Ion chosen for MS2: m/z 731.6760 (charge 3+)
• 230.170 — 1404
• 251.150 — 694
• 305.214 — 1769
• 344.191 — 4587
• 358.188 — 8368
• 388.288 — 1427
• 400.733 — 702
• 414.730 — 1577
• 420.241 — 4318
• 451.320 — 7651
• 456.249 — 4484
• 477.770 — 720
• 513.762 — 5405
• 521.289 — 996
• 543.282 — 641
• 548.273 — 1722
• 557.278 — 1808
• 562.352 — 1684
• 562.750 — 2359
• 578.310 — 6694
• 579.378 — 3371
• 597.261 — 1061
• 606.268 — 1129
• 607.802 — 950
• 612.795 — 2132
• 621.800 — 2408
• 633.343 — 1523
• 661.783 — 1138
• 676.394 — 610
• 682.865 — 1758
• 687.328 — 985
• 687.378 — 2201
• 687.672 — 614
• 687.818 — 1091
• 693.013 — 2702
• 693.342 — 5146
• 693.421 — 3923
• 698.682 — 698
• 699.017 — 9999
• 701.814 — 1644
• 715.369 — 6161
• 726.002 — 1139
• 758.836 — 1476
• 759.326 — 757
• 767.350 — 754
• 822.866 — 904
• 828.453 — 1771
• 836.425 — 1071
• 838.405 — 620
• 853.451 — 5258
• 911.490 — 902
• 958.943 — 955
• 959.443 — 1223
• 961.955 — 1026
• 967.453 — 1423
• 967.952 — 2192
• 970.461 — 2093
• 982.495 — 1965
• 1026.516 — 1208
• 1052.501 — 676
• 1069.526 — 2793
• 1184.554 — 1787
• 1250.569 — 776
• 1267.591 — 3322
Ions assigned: 451.32 -> y1; 579.38 -> y2; 693.42 -> y3; 853.45 -> y4; 982.50 -> y5; 1069.53 -> y6; 1184.55 -> y7; 420.24 -> b1; 521.29 -> b2; 578.31 -> b3; 715.37 -> b4; 358.19 -> b4²⁺; 828.45 -> b5; 414.73 -> b5²⁺; 562.75 -> b7²⁺; 606.27 -> b8²⁺; 562.35 -> y2-NH3; 676.39 -> y3-NH3; 836.43 -> y4-NH3; 1052.50 -> y6-NH3; 1267.59 -> y8-H3PO4; 838.41 -> y12-H3PO4²⁺; 911.49 -> b6-H3PO4; 456.25 -> b6-H3PO4²⁺; 1026.52 -> b7-H3PO4; 513.76 -> b7-H3PO4²⁺; 557.28 -> b8-H3PO4²⁺; 597.26 -> b8-H2O²⁺; 621.80 -> b9-H3PO4²⁺; 661.78 -> b9-H2O²⁺; 701.81 -> b10-H3PO4²⁺; 758.84 -> b11-H3PO4²⁺; 822.87 -> b12-H3PO4²⁺; 687.38 -> a4; 699.02 -> prec-H3PO4³⁺; 726.00 -> prec-NH3³⁺; 251.15 -> internal-HL; 305.21 -> intact tag
Peptide call: (+304.21)-DTGHLT(+79.97)DSEC(+57.02)NQK(+304.21) (confidence 0.99)
PTMs: a TMTpro tag on the N-terminus, phosphorylation on T6, carbamidomethylation on C10 and a TMTpro tag on K13
Chemical formula: C74[13C]14H144N21[15N]4O35PS
Precursor mass error: -0.2 ppm
Explained intensity: 73%
Bond coverage: 12 of 12
From protein: Ubiquitin carboxyl-terminal hydrolase 54 (USP54, Q70EL1)
Order not fixed by the main ion series: none

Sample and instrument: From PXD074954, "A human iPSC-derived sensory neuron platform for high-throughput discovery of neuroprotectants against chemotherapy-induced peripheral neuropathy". Sample organism: Homo sapiens. SDS lysis, reduction/alkylation, methanol/chloroform precipitation, Lys-C/trypsin digestion, Fe-NTA phosphopeptide enrichment, TMTpro 18plex labelling, high-pH reversed-phase fractionation into 24 fractions, LC-MS/MS on Orbitrap Ascend. Experimental condition: run type: fraction series; extract: Fe-NTA phosphopeptide enrichment; fraction: 9. Proteins were proteolysed with trypsin. Instrument and fragmentation method: Orbitrap Ascend, HCD.